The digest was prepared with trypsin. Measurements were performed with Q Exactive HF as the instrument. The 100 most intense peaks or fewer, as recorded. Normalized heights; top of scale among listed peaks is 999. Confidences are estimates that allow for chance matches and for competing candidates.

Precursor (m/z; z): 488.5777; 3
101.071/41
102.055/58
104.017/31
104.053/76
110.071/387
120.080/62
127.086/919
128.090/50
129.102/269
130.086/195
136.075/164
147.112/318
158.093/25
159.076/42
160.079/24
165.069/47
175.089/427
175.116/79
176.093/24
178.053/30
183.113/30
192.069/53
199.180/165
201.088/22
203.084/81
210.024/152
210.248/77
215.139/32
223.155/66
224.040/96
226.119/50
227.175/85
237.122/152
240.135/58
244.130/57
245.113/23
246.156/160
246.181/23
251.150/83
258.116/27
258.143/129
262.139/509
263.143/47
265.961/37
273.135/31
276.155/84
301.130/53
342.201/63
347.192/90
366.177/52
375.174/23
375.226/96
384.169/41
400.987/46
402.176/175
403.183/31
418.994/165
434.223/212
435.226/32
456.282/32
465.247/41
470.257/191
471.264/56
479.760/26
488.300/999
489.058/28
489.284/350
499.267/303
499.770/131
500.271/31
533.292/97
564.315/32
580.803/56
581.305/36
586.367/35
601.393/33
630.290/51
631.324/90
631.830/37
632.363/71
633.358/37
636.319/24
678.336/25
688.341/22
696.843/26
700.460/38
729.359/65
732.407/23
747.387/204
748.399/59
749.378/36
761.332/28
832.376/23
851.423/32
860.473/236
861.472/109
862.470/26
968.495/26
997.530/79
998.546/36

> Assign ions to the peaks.
147.112 -> y1 +K, 276.155 -> y2 +E, 347.192 -> y3 +A, 434.223 -> y4 +S, 533.292 -> y5 +V, 632.363 -> y6 +V, 747.387 -> y7 +D, 860.473 -> y8 +L, 997.530 -> y9 +H, 499.267 -> y9^2+, 580.803 -> y10^2+ +Y, 631.324 -> y11^2+ +T, 696.843 -> y12^2+ +M, 203.084 -> b2 +AM, 129.102 -> y1-H2O, 130.086 -> y1-NH3, 258.143 -> y2-H2O, 175.089 -> a2, 366.177 -> int. HLD, 384.169 -> int. TYH-H2O, 402.176 -> int. TYH, 465.247 -> int. HLDV, 102.055 -> E immonium, 104.053 -> M immonium, 110.071 -> H immonium, 136.075 -> Y immonium, 176.093 -> a2 M+1, 403.183 -> int. TYH M+1, 435.226 -> y4 M+1, 499.770 -> y9^2+ M+1, 500.271 -> y9^2+ M+2, 581.305 -> y10^2+ M+1, 631.830 -> y11^2+ M+1, 861.472 -> y8 M+1, 862.470 -> y8 M+2

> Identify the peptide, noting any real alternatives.
AMTYHLDVVSAEK (confidence 99%)

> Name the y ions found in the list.
y1, y2, y3, y4, y5, y6, y7, y8, y9, y10, y11 and y12.

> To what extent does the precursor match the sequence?
The calculated m/z equals 488.5781; accordingly, the error equals -0.9 ppm.